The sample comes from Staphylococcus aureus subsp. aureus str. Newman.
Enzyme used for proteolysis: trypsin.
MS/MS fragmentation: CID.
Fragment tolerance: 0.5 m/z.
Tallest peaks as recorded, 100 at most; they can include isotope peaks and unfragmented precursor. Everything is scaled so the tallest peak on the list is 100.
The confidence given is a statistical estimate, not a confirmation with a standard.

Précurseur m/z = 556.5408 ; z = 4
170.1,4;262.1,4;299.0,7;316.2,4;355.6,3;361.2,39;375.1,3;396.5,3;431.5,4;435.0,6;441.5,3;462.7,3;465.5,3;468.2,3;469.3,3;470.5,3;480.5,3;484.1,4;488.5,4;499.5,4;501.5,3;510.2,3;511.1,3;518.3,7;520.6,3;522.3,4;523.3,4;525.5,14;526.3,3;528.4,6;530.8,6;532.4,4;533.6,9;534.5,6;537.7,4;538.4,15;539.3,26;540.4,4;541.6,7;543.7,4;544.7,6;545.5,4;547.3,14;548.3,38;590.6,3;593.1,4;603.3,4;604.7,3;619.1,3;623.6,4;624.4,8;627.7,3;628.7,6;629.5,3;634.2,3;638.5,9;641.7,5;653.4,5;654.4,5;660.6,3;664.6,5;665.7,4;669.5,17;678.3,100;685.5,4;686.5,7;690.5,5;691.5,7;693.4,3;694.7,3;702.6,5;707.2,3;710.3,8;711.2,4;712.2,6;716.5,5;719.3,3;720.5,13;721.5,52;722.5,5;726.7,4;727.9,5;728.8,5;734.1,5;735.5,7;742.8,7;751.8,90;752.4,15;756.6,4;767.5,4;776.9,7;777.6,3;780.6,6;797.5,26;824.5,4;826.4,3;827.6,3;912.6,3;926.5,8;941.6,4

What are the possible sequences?
SFDK[Label:13C(6)15N(2)]AK[Label:13C(6)15N(2)]EDGFDVFPVAEAVK[Label:13C(6)15N(2)] (almost certain)

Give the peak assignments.
y7 2+: 361.2
y5: 525.5
y5 13C: 526.3
b5-H2O: 539.3
y6: 624.4
b12-H2O 2+: 669.5
b12 2+: 678.3
b6: 693.4
y7: 721.5
y7 13C: 722.5
b13 2+: 751.8

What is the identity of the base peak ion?
The signal at m/z 678.3 corresponds to b12 2+, namely the first 12 residues (SFDKAKEDGFDV), charge 2+.

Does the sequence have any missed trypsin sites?
Missed sites: 0.